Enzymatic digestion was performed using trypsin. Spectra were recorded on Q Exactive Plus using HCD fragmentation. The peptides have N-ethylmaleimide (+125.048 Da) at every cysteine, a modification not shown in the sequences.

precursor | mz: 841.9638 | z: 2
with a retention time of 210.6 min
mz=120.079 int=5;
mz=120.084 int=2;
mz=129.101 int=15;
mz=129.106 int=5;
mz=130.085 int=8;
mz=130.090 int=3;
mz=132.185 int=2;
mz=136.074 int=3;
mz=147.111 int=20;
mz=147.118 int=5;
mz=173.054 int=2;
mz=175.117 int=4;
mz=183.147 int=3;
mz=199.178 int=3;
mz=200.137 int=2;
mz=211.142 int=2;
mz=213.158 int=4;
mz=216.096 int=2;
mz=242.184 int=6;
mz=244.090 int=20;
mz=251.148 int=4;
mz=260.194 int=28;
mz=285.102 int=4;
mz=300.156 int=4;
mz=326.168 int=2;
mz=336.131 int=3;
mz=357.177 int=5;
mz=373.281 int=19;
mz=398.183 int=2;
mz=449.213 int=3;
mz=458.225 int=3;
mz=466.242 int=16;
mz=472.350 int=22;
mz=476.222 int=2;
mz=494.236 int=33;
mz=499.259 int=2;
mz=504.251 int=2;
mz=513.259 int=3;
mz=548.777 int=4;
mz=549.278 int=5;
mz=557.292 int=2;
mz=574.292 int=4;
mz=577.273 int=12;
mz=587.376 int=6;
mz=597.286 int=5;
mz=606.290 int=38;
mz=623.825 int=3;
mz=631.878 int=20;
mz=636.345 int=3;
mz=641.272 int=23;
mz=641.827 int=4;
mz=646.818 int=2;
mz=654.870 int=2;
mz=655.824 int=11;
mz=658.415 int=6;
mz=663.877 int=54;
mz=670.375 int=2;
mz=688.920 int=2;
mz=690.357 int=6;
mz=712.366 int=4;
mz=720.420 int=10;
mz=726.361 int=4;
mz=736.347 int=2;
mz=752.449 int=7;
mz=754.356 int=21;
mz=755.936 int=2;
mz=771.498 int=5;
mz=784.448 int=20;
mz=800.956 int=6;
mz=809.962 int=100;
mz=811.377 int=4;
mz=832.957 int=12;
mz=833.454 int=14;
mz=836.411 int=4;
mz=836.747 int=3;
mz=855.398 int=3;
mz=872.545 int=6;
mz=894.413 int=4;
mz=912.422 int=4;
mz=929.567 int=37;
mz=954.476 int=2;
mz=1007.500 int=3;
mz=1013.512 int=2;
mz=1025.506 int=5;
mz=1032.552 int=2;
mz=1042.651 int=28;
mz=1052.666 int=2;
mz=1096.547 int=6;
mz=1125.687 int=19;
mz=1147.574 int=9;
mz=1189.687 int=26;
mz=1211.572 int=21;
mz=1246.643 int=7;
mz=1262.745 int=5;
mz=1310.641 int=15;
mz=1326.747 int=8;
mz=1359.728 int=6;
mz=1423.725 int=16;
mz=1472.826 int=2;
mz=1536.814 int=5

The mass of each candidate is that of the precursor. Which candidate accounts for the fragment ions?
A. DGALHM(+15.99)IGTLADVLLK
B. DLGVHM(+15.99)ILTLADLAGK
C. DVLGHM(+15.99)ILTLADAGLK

Chosen: A (DGALHM(+15.99)IGTLADVLLK).

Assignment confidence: 99%
Peak annotations: 129.101 [y1-18]; 130.085 [y1-17]; 147.111 [y1]; 173.054 [b2]; 213.158 [internal VL]; 216.096 [a3]; 244.090 [b3]; 260.194 [y2]; 285.102 [internal HM(+15.99)]; 300.156 [internal LAD]; 357.177 [b4]; 373.281 [y3]; 398.183 [internal LHM(+15.99)]; 466.242 [a5]; 472.350 [y4]; 476.222 [b5-18]; 494.236 [b5]; 504.251 [b10-18^2+]; 513.259 [b10^2+]; 548.777 [b11^2+]; 549.278 [b11^2+ isotope]; 577.273 [b6-64]; 587.376 [y5]; 597.286 [b12-18^2+]; 606.290 [b12^2+]; 631.878 [y12-64^2+]; 641.272 [b6]; 646.818 [b13-18^2+]; 654.870 [y12-18^2+]; 655.824 [b13^2+]; 658.415 [y6]; 663.877 [y12^2+]; 690.357 [b7-64]; 712.366 [b14^2+]; 720.420 [y13^2+]; 726.361 [a7]; 736.347 [b7-18]; 752.449 [y15-64^2+]; 754.356 [b7]; 755.936 [y14^2+]; 771.498 [y7]; 784.448 [y15^2+]; 809.962 [parent-64^2+]; 811.377 [b8]; 832.957 [parent-18^2+]; 833.454 [parent-17^2+]; 872.545 [y8]; 894.413 [b9-18]; 912.422 [b9]; 929.567 [y9]; 1007.500 [b10-18]; 1025.506 [b10]; 1032.552 [b11-64]; 1042.651 [y10]; 1096.547 [b11]; 1125.687 [y11-64]; 1147.574 [b12-64]; 1189.687 [y11]; 1211.572 [b12]; 1246.643 [b13-64]; 1262.745 [y12-64]; 1310.641 [b13]; 1326.747 [y12]; 1359.728 [b14-64]; 1423.725 [b14]; 1536.814 [b15]